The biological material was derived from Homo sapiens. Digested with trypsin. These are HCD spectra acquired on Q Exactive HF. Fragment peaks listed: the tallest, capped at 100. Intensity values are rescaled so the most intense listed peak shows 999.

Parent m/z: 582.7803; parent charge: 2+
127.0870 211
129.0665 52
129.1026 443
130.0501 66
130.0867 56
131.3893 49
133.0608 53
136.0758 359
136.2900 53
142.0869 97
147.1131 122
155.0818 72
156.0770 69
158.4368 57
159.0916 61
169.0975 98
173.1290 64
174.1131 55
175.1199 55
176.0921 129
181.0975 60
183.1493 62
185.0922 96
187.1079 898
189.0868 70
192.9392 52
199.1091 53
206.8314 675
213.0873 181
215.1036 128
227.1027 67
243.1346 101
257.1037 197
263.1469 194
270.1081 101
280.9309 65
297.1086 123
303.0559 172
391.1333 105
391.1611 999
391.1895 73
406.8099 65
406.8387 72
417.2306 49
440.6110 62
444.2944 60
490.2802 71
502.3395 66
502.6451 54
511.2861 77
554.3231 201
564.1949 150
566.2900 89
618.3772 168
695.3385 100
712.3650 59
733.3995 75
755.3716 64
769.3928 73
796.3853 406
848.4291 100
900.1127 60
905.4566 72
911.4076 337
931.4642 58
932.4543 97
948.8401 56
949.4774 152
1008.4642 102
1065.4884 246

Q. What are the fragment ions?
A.
- a2+, 129.10
- Y immonium, 136.08
- int GPD, 270.11
- y2+, 297.11
- y4+, 566.29
- y5+, 695.34
- int PDTERI, 712.37
- b7+, 755.37
- y6+, 796.39
- y7+, 911.41
- y8+, 1008.46
- y9+, 1065.49

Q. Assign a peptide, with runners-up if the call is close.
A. VGPDTERIYD
Estimated confidence: 0.99

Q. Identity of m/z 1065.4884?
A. m/z: 1065.4884 | Ion: y9+ | Description: the last 9 residues (GPDTERIYD), charge 1+

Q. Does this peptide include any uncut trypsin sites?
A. Yes, 1; the enzyme did not cut after R7.

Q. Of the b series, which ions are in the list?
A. b7.

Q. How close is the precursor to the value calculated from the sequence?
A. The calculated value is m/z 582.7802, and the resulting error is +0.2 ppm.